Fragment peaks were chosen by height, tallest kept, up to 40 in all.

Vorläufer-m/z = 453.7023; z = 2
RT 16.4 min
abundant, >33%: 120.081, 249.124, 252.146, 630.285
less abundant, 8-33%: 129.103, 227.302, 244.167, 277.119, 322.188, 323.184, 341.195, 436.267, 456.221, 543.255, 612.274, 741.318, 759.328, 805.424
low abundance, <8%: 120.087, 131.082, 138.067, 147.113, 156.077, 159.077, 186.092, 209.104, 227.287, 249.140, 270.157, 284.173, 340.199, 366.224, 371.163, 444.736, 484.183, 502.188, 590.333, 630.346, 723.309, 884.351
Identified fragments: 120.081 = imm(F), 129.103 = y1-H2O, 147.113 = y1, 249.124 = a2, 277.119 = b2, 284.173 = y2, 323.184 = y3-H2O, 341.195 = y3, 371.163 = y7-H2O²⁺, 456.221 = y4, 543.255 = y5, 612.274 = y6-H2O, 630.285 = y6, 741.318 = y7-H2O, 759.328 = y7
Interpretation: FESSN(+0.98)GHK
Estimated confidence: 99%
Also possible: n/a
Modified residues: deamidation on N5; Share of listed intensity explained: 60%; Backbone bonds with an ion: 7 of 7; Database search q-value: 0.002; Measured neutral mass: 905.390 Da

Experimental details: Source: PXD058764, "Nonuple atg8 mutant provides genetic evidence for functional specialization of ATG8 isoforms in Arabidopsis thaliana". Organism: Arabidopsis thaliana. Conditions of this sample: strain: Col-0; material: seedlings, 7-day-old; extract: streptavidin pull-down of biotinylated proteins, on-bead trypsin digest. Digest: trypsin. Fragmentation was carried out by HCD, with Orbitrap Exploris 480 as the instrument.